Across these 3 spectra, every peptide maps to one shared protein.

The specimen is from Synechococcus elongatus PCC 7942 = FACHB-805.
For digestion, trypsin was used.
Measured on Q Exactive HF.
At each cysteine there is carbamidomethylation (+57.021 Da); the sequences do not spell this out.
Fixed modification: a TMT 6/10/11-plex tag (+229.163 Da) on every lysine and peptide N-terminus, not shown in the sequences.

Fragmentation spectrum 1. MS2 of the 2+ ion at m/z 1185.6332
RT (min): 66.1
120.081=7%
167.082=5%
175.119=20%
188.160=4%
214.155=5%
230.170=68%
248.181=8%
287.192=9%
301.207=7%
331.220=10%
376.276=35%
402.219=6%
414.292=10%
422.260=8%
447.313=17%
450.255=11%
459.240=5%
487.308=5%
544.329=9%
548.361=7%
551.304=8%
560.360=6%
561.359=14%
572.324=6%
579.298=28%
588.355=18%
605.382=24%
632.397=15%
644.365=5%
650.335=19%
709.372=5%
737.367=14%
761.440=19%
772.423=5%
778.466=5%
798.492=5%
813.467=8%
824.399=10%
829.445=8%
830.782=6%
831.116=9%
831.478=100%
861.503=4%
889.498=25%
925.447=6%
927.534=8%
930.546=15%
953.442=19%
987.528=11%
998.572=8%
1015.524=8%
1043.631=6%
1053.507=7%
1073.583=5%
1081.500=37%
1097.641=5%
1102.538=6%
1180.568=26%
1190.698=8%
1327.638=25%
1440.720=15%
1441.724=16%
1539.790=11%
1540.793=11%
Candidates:
#1 GYEASSEQVFLVPEGTAK, probability 99%
Peaks accounted for: 376.276 = y1, 447.313 = y2, 548.361 = y3, 605.382 = y4, 831.478 = y6, 930.546 = y7, 1043.631 = y8, 1190.698 = y9, 287.192 = b1, 450.255 = b2, 579.298 = b3, 650.335 = b4, 737.367 = b5, 824.399 = b6, 953.442 = b7, 1081.500 = b8, 1180.568 = b9, 1327.638 = b10, 1440.720 = b11, 1539.790 = b12, 588.355 = y4-NH3, 813.467 = y6-H2O, 422.260 = a2, 551.304 = a3, 709.372 = a5, 925.447 = a7, 1053.507 = a8, 120.081 = immonium F, 230.170 = tag ion, 1441.724 = b11 iso1, 1540.793 = b12 iso1

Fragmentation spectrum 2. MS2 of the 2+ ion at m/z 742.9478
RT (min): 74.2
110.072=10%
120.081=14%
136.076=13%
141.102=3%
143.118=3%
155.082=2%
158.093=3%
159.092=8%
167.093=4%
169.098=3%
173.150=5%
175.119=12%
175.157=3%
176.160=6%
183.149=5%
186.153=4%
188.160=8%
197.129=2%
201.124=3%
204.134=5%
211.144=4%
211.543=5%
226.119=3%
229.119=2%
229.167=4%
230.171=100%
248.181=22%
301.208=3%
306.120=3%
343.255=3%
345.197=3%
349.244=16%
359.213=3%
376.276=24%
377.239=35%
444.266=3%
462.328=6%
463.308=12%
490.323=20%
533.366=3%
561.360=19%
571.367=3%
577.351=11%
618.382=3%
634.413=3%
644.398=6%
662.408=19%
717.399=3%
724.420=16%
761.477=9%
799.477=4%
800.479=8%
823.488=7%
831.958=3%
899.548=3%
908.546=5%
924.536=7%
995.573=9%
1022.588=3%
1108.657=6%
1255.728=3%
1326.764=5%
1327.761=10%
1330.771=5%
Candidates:
#1 FLATVFNSK, probability 99%
Peaks accounted for: 376.276 = y1, 463.308 = y2, 577.351 = y3, 724.420 = y4, 823.488 = y5, 924.536 = y6, 995.573 = y7, 1108.657 = y8, 377.239 = b1, 490.323 = b2, 561.360 = b3, 662.408 = b4, 761.477 = b5, 908.546 = b6, 1022.588 = b7, 644.398 = b4-H2O, 349.244 = a1, 462.328 = a2, 533.366 = a3, 634.413 = a4, 201.124 = TV internal, 120.081 = immonium F, 230.171 = tag ion

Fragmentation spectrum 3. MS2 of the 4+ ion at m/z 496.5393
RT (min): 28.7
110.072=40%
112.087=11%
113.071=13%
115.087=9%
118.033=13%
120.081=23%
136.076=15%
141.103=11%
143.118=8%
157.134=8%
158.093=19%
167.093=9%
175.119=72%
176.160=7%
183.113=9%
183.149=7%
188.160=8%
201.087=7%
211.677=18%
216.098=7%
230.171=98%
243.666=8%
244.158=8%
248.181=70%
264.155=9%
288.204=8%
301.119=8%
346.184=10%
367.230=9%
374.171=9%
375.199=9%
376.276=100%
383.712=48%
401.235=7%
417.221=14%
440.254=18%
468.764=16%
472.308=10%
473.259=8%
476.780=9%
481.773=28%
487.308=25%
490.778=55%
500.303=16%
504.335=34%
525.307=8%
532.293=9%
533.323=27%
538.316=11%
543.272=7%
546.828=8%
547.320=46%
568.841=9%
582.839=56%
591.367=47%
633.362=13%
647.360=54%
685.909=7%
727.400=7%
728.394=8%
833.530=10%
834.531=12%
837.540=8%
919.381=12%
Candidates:
#1 QRHDLTIAEVSQK, probability 99%
Peaks accounted for: 376.276 = y1, 504.335 = y2, 591.367 = y3, 383.712 = b4++, 440.254 = b5++, 490.778 = b6++, 547.320 = b7++, 582.839 = b8++, 647.360 = b9++, 487.308 = y2-NH3, 244.158 = y2-NH3++, 401.235 = y5-H2O++, 375.199 = b4-NH3++, 481.773 = b6-H2O++, 538.316 = b7-H2O++, 201.087 = AE internal, 216.098 = SQ internal, 110.072 = immonium H, 112.087 = immonium R-NH3, 230.171 = tag ion

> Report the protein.
Transcriptional regulator, XRE family with cupin sensor domain (Synpcc7942_2038, Q31LK1).

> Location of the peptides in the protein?
QRHDLTIAEVSQK (34-46), GYEASSEQVFLVPEGTAK (86-103), FLATVFNSK (198-206).

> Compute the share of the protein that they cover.
17% of the protein: 40 of 230 residues.